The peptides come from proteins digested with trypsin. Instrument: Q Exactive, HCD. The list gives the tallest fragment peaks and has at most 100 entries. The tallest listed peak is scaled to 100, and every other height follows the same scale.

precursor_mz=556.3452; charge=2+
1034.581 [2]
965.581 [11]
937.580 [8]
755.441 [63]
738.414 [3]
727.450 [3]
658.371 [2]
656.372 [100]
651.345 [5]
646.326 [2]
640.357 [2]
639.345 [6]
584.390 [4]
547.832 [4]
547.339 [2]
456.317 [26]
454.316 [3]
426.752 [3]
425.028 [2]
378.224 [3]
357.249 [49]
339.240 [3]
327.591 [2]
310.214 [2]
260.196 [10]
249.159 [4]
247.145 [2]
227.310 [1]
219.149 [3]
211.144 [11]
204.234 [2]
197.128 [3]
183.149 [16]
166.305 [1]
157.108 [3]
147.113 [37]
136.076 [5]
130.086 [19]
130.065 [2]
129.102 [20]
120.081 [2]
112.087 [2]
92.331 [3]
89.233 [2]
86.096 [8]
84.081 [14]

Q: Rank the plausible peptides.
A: {"RLALSDVPLK": "confident"}

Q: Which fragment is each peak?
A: 84.08 = Imm-K-NH3, 86.10 = Imm-L/I, 112.09 = Imm-R-NH3, 129.10 = y1-H2O, 130.09 = y1-NH3, 147.11 = y1, 183.15 = PL-CO internal, 197.13 = VP internal, 211.14 = PL internal, 260.20 = y2, 310.21 = VPL internal, 339.24 = y3-H2O, 357.25 = y3, 378.22 = b7++, 426.75 = b8++, 454.32 = b4, 456.32 = y4, 547.34 = p-H2O++, 547.83 = p-NH3++, 639.35 = b6-NH3, 656.37 = b6, 658.37 = y6, 727.45 = a7, 738.41 = b7-NH3, 755.44 = b7, 937.58 = y9-H2O, 965.58 = b9